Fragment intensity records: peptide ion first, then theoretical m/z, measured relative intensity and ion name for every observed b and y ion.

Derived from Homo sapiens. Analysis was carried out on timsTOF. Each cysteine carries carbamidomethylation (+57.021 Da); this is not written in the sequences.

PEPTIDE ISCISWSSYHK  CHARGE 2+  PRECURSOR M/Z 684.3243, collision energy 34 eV
m/z: 361.154 | rel: 20 | annotation: b3 / m/z: 447.235 | rel: 40 | annotation: y3 / m/z: 474.238 | rel: 29 | annotation: b4 / m/z: 561.270 | rel: 14 | annotation: b5 / m/z: 621.299 | rel: 24 | annotation: y5 /
m/z: 807.378 | rel: 23 | annotation: y6 / m/z: 894.410 | rel: 100 | annotation: y7 / m/z: 1007.495 | rel: 38 | annotation: y8 / m/z: 1167.525 | rel: 4 | annotation: y9 / m/z: 1254.557 | rel: 30 | annotation: y10

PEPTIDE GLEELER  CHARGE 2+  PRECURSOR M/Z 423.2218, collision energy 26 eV
m/z: 300.155 | rel: 29 | annotation: b3 / m/z: 304.162 | rel: 32 | annotation: y2 / m/z: 417.246 | rel: 26 | annotation: y3 / m/z: 429.198 | rel: 25 | annotation: b4 / m/z: 546.288 | rel: 59 | annotation: y4 /
m/z: 675.331 | rel: 100 | annotation: y5

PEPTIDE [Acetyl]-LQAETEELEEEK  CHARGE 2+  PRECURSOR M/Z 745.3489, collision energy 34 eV
m/z: 276.155 | rel: 28 | annotation: y2 / m/z: 284.160 | rel: 85 | annotation: b2 / m/z: 355.198 | rel: 60 | annotation: b3 / m/z: 405.198 | rel: 36 | annotation: y3 / m/z: 484.240 | rel: 100 | annotation: b4 /
m/z: 534.241 | rel: 30 | annotation: y4 / m/z: 585.288 | rel: 41 | annotation: b5 / m/z: 647.325 | rel: 52 | annotation: y5 / m/z: 714.330 | rel: 6 | annotation: b6 / m/z: 776.367 | rel: 39 | annotation: y6 /
m/z: 843.373 | rel: 35 | annotation: b7 / m/z: 905.410 | rel: 25 | annotation: y7 / m/z: 956.457 | rel: 40 | annotation: b8 / m/z: 1006.458 | rel: 85 | annotation: y8 / m/z: 1085.500 | rel: 34 | annotation: b9 /
m/z: 1135.500 | rel: 52 | annotation: y9 / m/z: 1206.537 | rel: 90 | annotation: y10 / m/z: 1334.596 | rel: 39 | annotation: y11

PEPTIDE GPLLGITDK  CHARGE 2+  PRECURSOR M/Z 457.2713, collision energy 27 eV
m/z: 363.187 | rel: 45 | annotation: y3 / m/z: 381.250 | rel: 35 | annotation: b4 / m/z: 533.293 | rel: 54 | annotation: y5 / m/z: 646.377 | rel: 100 | annotation: y6 / m/z: 759.461 | rel: 34 | annotation: y7

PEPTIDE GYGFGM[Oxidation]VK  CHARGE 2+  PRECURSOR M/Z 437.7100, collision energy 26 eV
m/z: 246.181 | rel: 36 | annotation: y2 / m/z: 278.114 | rel: 29 | annotation: b3 / m/z: 393.217 | rel: 41 | annotation: y3 / m/z: 450.238 | rel: 100 | annotation: y4 / m/z: 597.307 | rel: 31 | annotation: y5 /
m/z: 654.328 | rel: 72 | annotation: y6

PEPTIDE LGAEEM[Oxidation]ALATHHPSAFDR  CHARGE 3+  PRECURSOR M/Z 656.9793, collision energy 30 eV
m/z: 242.150 | rel: 26 | annotation: b3 / m/z: 346.672 | rel: 37 | annotation: y6^2 / m/z: 371.193 | rel: 45 | annotation: b4 / m/z: 483.731 | rel: 53 | annotation: y8^2 / m/z: 500.235 | rel: 29 | annotation: b5 /
m/z: 534.255 | rel: 38 | annotation: y9^2 / m/z: 569.773 | rel: 29 | annotation: y10^2 / m/z: 647.271 | rel: 31 | annotation: b6 / m/z: 661.834 | rel: 43 | annotation: y12^2 / m/z: 692.336 | rel: 33 | annotation: y6 /
m/z: 718.308 | rel: 32 | annotation: b7 / m/z: 735.351 | rel: 100 | annotation: y13^2 / m/z: 799.873 | rel: 72 | annotation: y14^2 / m/z: 829.395 | rel: 17 | annotation: y7 / m/z: 831.392 | rel: 21 | annotation: b8 /
m/z: 864.394 | rel: 52 | annotation: y15^2 / m/z: 966.454 | rel: 28 | annotation: y8 / m/z: 1138.539 | rel: 27 | annotation: y10 / m/z: 1277.594 | rel: 23 | annotation: b12

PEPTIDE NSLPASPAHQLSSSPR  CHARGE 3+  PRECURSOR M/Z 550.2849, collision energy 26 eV
m/z: 315.166 | rel: 64 | annotation: b3 / m/z: 446.236 | rel: 37 | annotation: y4 / m/z: 533.268 | rel: 5 | annotation: y5 / m/z: 540.283 | rel: 33 | annotation: y10^2 / m/z: 583.799 | rel: 42 | annotation: y11^2 /
m/z: 619.318 | rel: 34 | annotation: y12^2 / m/z: 646.352 | rel: 26 | annotation: y6 / m/z: 667.844 | rel: 100 | annotation: y13^2 / m/z: 689.341 | rel: 30 | annotation: b14^2 / m/z: 724.386 | rel: 30 | annotation: y14^2 /
m/z: 774.410 | rel: 19 | annotation: y7 / m/z: 982.506 | rel: 33 | annotation: y9 / m/z: 1079.559 | rel: 34 | annotation: y10 / m/z: 1334.681 | rel: 4 | annotation: y13

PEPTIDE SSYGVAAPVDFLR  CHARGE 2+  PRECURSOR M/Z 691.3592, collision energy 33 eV
m/z: 395.156 | rel: 33 | annotation: b4 / m/z: 494.225 | rel: 41 | annotation: b5 / m/z: 636.299 | rel: 12 | annotation: b7 / m/z: 649.367 | rel: 33 | annotation: y5 / m/z: 746.420 | rel: 47 | annotation: y6 /
m/z: 817.457 | rel: 23 | annotation: y7 / m/z: 888.494 | rel: 100 | annotation: y8 / m/z: 987.562 | rel: 23 | annotation: y9 / m/z: 1044.584 | rel: 27 | annotation: y10 / m/z: 1207.647 | rel: 22 | annotation: y11

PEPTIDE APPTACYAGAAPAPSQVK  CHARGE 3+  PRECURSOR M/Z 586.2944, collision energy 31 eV
m/z: 246.181 | rel: 62 | annotation: y2 / m/z: 558.325 | rel: 72 | annotation: y5 / m/z: 629.362 | rel: 70 | annotation: y6 / m/z: 660.324 | rel: 50 | annotation: y13^2 / m/z: 726.414 | rel: 37 | annotation: y7 /
m/z: 761.329 | rel: 84 | annotation: b7 / m/z: 797.452 | rel: 30 | annotation: y8 / m/z: 889.387 | rel: 100 | annotation: b9 / m/z: 925.510 | rel: 45 | annotation: y10 / m/z: 960.424 | rel: 46 | annotation: b10 /
m/z: 1031.462 | rel: 79 | annotation: b11

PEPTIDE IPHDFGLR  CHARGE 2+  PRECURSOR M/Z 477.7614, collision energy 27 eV
m/z: 345.224 | rel: 74 | annotation: y3 / m/z: 492.293 | rel: 59 | annotation: y4 / m/z: 607.320 | rel: 96 | annotation: y5 / m/z: 744.379 | rel: 100 | annotation: y6 / m/z: 841.432 | rel: 97 | annotation: y7

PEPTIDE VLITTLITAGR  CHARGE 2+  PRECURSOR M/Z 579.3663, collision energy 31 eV
m/z: 404.225 | rel: 70 | annotation: y4 / m/z: 427.292 | rel: 57 | annotation: b4 / m/z: 517.309 | rel: 100 | annotation: y5 / m/z: 528.339 | rel: 52 | annotation: b5 / m/z: 641.423 | rel: 76 | annotation: b6 /
m/z: 731.441 | rel: 80 | annotation: y7 / m/z: 832.489 | rel: 68 | annotation: y8 / m/z: 945.573 | rel: 36 | annotation: y9 / m/z: 1058.657 | rel: 75 | annotation: y10